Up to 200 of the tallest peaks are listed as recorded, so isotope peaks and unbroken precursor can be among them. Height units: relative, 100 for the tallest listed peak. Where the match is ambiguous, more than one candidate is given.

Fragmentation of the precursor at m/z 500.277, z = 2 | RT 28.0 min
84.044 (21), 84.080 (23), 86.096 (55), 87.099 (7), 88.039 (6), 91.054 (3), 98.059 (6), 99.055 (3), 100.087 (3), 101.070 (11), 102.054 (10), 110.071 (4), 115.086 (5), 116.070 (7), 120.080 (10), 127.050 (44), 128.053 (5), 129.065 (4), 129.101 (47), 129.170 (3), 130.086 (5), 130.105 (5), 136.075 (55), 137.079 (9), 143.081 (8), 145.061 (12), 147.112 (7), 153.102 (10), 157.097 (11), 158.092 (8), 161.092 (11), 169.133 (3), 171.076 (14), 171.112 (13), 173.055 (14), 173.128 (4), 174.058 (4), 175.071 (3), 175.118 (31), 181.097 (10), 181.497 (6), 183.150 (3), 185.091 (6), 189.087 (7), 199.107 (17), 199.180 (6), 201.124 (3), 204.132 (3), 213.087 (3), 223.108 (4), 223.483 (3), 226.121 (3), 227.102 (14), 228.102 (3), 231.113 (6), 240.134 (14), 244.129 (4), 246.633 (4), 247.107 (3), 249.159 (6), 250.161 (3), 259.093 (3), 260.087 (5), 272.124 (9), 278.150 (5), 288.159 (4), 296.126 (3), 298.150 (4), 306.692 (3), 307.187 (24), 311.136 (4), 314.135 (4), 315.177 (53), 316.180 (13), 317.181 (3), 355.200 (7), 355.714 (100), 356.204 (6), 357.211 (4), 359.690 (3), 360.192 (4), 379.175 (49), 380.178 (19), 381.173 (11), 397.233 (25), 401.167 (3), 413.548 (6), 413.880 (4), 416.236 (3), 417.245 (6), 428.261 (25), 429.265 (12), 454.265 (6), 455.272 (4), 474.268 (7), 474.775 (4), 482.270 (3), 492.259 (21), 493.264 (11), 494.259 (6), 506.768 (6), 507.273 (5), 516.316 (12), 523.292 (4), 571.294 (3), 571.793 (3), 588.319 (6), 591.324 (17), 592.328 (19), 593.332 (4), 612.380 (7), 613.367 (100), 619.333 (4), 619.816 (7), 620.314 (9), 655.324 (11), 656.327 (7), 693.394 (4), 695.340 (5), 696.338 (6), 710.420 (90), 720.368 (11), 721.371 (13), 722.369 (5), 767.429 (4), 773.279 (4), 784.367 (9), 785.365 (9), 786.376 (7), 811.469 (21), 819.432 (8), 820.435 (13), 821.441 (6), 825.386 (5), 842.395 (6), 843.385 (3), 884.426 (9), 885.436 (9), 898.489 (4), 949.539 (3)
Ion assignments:
ion	m/z
y1 +R	175.118
y3 +LQ(+0.98)	417.245
y4 +V	516.316
y5 +P	613.367
y5 2+	307.187
y6 +P	710.420
y6 2+	355.714
y7 +T	811.469
y8 +S	898.489
b2 +TS	189.087
y1-NH3	158.092
y6-NH3	693.394
y7-H2O 2+	397.233
b2-H2O	171.076
b3-H2O	272.124
a2	161.092
Imm-L/I	86.096
Imm-L/I iso1	87.099
Leading candidate: TSTPPVLQ(+0.98)R
Confidence in the match: secure, 98%
Modified residues: deamidation on Q8; Molecular formula: C43H74N12O15; Theoretical neutral mass: 998.5397 Da; Share of listed intensity explained: 33%; Cleavages seen: 7 of 8; Neutral mass: 998.539 Da; Residues whose order the peaks leave open: L7-Q8

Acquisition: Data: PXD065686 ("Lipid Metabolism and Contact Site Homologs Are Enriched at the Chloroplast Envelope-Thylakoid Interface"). Organism: Lathyrus oleraceus. The sample: material: chloroplast membrane fraction; extract: sucrose gradient membrane fraction, in-gel tryptic digest. enzyme=trypsin. Instrument: Orbitrap Eclipse.